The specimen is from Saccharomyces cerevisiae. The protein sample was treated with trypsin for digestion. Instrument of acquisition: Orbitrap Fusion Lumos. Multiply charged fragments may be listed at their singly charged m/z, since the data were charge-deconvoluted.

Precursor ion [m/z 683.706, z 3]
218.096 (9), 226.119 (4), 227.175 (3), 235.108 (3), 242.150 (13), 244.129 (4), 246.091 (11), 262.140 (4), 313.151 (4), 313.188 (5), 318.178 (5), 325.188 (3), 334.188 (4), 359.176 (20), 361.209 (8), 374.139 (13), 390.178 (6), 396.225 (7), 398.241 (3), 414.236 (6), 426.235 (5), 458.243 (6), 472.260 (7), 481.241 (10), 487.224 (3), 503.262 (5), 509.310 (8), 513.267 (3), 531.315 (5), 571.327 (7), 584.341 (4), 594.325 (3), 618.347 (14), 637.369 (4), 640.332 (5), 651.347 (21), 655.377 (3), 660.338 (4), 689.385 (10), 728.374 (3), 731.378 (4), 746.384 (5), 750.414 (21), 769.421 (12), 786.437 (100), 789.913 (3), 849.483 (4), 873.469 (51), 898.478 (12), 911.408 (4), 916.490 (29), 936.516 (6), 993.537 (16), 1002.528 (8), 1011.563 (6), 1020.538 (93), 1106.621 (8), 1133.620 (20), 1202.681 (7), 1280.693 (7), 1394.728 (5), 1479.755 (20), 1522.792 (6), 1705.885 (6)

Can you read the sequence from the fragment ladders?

The precursor m/z of 683.706 at charge 3+ translates to a neutral mass of 2048.096 Da.

y ladder, read from the C-terminal end, beginning with water plus a proton (19.018):
y2 262.140: +243.122 = a gap that fits D + K, or R + S (order open)
y3 361.209: +99.069 = V
y5 531.315: +170.106 = a gap that fits A + V, or G + L/I (order open)
y6 618.347: +87.032 = S
y7 689.385: +71.038 = A
y8 786.437: +97.052 = P
y9 873.469: +87.032 = S
y10 1020.538: +147.069 = F
y11 1133.620: +113.082 = L/I
y12 1280.693: +147.073 = F
y13 1394.728: +114.035 = N
y(n) 1522.792: +128.064 = a gap that fits Q, or A + G (order open)
MH+ minus the last y ion: 526.31 = unidentified residues

b ladder, starting at 1.007 for a proton, read from the N-terminus:
b(n) 242.150: +241.143 = a gap that fits L/I + Q (order open)
b(n) 313.188: +71.038 = A
b(n) 414.236: +101.048 = T
b(n) 584.341: +170.105 = a gap that fits A + V, or G + L/I (order open)
b(n) 655.377: +71.036 = A
b(n) 769.421: +114.044 = N
b(n) 916.490: +147.069 = F

Across the two ladders, b 414.236 to the complement of y 1522.792: 113.08 = L/I
Across the two ladders, b 584.341 to the complement of y 1522.792: 57.02 = G

These singly charged ions give only part of the sequence: [241.143 Da]ATLGANFLFSPAS[170.106 Da]V[243.122 Da]. I and L are not distinguished.

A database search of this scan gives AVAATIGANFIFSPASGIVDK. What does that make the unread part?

241.143 Da is AVA, whose residues add up to 241.143.
170.106 Da is GI, whose residues add up to 170.106.
243.122 Da is DK, whose residues add up to 243.122.
The whole peptide comes to 2048.094 Da, against 2048.096 measured.

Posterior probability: 99%
Annotation: 235.108: internal FS; 242.150: b3; 244.129: y2-H2O; 262.140: y2; 313.151: internal PASG; 313.188: b4; 361.209: y3; 390.178: internal GANF; 396.225: b5-H2O; 414.236: b5; 426.235: internal PASGI; 509.310: b6-H2O; 531.315: y5; 584.341: b7; 618.347: y6; 637.369: b8-H2O; 655.377: b8; 689.385: y7; 769.421: b9; 786.437: y8; 873.469: y9; 898.478: b10-H2O; 916.490: b10; 1002.528: y10-H2O; 1011.563: b11-H2O; 1020.538: y10; 1133.620: y11; 1280.693: y12; 1394.728: y13; 1522.792: y15